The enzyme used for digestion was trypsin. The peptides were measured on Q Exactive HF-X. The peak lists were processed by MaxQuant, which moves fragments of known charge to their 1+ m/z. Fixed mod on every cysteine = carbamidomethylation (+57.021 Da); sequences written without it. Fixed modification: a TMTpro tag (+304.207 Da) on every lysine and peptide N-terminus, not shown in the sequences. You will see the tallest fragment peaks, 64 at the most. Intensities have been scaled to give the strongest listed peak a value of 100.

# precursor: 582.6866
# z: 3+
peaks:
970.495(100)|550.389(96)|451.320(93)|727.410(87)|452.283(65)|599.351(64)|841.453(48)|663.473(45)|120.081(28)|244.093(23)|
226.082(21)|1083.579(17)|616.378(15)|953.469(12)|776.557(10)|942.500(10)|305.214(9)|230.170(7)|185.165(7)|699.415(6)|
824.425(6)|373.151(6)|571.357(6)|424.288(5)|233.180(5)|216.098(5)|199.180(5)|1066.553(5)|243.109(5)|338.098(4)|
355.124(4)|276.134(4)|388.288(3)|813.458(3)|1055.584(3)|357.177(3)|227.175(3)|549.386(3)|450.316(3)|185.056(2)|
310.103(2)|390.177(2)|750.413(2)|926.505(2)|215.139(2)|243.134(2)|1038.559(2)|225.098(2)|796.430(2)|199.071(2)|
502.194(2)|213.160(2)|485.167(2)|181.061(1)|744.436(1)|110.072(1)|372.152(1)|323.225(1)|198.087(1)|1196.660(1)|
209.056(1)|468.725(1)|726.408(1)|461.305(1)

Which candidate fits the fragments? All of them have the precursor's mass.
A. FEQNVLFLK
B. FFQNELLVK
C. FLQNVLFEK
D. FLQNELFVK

B
Matched b and y ions per candidate: 2 for A, 11 for B, 2 for C and 4 for D.

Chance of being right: 99%
Fragment ions: 970.495 is b5, 550.389 is y2, 451.320 is y1, 727.410 is b3, 452.283 is b1, 599.351 is b2, 841.453 is b4, 663.473 is y3, 120.081 is immonium F, 244.093 is int(NE), 226.082 is int(NE-H2O), 1083.579 is b6, 953.469 is b5-NH3, 776.557 is y4, 942.500 is a5, 305.214 is whole tag, 185.165 is int(LV-CO), 699.415 is a3, 824.425 is b4-NH3, 571.357 is a2, 424.288 is a1, 216.098 is int(NE-CO), 199.180 is int(LL-CO), 1066.553 is b6-NH3, 243.109 is int(QN), 276.134 is int(FQ), 813.458 is a4, 1055.584 is a6, 357.177 is int(NEL), 227.175 is int(LL), 390.177 is int(FQN), 215.139 is int(EL-CO), 243.134 is int(EL), 213.160 is int(LV), 372.152 is int(QNE), 1196.660 is b7